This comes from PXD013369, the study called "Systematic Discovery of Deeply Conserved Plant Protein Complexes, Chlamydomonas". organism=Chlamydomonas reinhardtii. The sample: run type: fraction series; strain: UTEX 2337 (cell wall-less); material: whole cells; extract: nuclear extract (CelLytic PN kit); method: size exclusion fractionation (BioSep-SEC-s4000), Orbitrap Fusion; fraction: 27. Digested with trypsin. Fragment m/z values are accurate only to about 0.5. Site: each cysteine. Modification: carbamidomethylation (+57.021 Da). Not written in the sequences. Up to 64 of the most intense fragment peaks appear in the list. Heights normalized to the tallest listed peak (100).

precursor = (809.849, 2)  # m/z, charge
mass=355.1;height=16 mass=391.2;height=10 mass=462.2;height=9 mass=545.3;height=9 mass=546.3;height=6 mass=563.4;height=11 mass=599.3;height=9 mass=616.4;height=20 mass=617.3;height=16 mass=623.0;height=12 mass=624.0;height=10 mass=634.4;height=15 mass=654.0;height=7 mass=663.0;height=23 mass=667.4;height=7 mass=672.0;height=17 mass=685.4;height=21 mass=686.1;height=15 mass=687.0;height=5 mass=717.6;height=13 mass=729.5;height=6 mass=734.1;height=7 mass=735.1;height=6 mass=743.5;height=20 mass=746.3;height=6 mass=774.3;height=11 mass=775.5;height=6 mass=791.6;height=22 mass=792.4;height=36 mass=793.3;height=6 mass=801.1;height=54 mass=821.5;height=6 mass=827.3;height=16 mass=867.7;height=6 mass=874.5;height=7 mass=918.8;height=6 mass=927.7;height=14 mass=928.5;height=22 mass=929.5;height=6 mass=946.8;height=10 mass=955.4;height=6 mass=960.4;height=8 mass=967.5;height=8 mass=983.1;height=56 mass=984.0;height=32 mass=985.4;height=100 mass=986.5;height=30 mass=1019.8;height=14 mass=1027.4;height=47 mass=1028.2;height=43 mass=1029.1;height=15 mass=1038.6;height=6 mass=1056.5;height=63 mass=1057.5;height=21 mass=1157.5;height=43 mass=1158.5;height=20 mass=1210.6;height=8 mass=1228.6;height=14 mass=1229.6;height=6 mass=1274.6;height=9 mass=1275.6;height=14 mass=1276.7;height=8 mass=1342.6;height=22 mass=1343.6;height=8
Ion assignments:
667.4 → y5
827.3 → y6 +C
928.5 → y7 +T
985.4 → y8 +G
1056.5 → y9 +A
1157.5 → y10 +T
1228.6 → y11 +A
1342.6 → y12 +N
672.0 → y12^2
391.2 → b3 +YLN
462.2 → b4 +A
563.4 → b5 +T
634.4 → b6 +A
792.4 → b8 +GT
967.5 → y8-18
1038.6 → y9-18
663.0 → y12-18^2
545.3 → b5-18
616.4 → b6-18
801.1 → precursor-18^2
793.3 → b8 M+1
929.5 → y7 M+1
986.5 → y8 M+1
1057.5 → y9 M+1
1158.5 → y10 M+1
1229.6 → y11 M+1
1343.6 → y12 M+1
Top candidate: YLNATAGTCEEMMK
Probability correct: 99%
Other contenders: n/a
Modified residues: only the fixed ones
Formula: C66H107N17O24S3
Theoretical neutral mass: 1617.6837 Da
Share of listed intensity explained: 54%
Cleavages seen: 8 of 13
From protein: Ribulose bisphosphate carboxylase large chain (rbcL, P00877)
Measured neutral mass: 1617.683 Da